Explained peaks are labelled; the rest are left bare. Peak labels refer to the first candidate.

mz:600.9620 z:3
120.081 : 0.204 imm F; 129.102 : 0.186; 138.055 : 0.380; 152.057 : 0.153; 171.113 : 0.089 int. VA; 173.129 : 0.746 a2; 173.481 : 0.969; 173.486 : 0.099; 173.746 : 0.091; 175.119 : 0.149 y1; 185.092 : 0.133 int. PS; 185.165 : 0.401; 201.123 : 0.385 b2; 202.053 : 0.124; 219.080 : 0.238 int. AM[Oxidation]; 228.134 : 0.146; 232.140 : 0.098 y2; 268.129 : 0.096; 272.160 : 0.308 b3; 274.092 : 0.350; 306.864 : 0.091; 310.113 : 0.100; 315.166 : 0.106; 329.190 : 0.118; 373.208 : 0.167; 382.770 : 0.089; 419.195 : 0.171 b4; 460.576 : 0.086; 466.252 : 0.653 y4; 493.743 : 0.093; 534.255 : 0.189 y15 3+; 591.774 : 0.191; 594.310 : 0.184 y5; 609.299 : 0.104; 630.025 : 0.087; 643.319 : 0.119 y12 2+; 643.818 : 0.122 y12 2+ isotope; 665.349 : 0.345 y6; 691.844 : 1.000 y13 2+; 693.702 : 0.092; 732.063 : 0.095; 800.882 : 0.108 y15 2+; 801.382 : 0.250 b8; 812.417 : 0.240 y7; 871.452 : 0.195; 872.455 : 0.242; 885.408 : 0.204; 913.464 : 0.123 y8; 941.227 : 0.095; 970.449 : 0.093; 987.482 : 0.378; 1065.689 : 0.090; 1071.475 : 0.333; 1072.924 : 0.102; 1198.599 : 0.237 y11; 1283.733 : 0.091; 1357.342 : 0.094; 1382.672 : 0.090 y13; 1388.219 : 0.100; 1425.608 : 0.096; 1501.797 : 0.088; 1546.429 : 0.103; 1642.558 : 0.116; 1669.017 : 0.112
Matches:
1. TVAM[Oxidation]PSPTSTFAQPHGR (firm, 99%)
Calculated monoisotopic mass: 1799.8625 Da
Precursor mass error: +0.9 ppm
Explained intensity: 47%
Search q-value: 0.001
Source protein: Phosphoserine aminotransferase (CHLRE_07g331550v5, A8IH03)
Protein's organism: Chlamydomonas reinhardtii
Observed mass: 1799.864 Da
Specificity: one end was not made by the enzyme

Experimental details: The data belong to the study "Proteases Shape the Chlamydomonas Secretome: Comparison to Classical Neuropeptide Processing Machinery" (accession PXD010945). The sample is from Chlamydomonas reinhardtii. Recorded for this sample: material: soluble secretome of mating gametes; extract: SDS-PAGE gel slice, tryptic digest. The enzyme used for digestion was trypsin. These are HCD spectra acquired on Orbitrap Fusion.